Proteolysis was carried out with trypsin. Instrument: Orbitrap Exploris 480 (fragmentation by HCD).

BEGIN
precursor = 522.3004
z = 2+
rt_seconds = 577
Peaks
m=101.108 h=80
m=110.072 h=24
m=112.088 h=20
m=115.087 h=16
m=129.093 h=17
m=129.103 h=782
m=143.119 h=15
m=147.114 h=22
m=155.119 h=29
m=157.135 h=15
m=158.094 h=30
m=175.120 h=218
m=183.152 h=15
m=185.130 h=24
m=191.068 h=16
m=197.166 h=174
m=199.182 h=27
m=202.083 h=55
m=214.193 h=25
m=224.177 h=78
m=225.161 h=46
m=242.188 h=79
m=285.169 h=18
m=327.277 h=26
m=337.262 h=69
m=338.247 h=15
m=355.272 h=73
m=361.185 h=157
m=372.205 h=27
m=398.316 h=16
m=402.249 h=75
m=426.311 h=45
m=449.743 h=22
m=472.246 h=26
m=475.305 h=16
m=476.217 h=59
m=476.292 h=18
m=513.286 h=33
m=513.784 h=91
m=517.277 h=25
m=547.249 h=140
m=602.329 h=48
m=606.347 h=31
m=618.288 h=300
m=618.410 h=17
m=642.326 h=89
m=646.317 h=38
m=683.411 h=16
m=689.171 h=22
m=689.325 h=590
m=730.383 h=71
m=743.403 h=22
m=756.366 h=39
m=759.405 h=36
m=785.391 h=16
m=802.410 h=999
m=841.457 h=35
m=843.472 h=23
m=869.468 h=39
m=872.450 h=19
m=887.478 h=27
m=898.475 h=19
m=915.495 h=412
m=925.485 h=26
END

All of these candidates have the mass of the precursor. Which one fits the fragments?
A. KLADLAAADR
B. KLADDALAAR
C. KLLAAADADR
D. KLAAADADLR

Answer: C (KLLAAADADR). Match counts for b and y ions: 7 for A, 5 for B, 12 for C and 5 for D.

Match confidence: 0.99
Explained peaks: a1 = 101.108; imm(R-NH3) = 112.088; LA-CO internal = 157.135; y1-NH3 = 158.094; y1 = 175.120; LA internal = 185.130; a2 = 214.193; b2-H2O = 224.177; b2-NH3 = 225.161; b2 = 242.188; a3 = 327.277; b3-H2O = 337.262; b3-NH3 = 338.247; b3 = 355.272; y3 = 361.185; a4 = 398.316; b4 = 426.311; y4 = 476.217; p-NH3++ = 513.784; y5 = 547.249; y6 = 618.288; b7 = 683.411; y7 = 689.325; y8-NH3 = 785.391; y8 = 802.410; y9-NH3 = 898.475; y9 = 915.495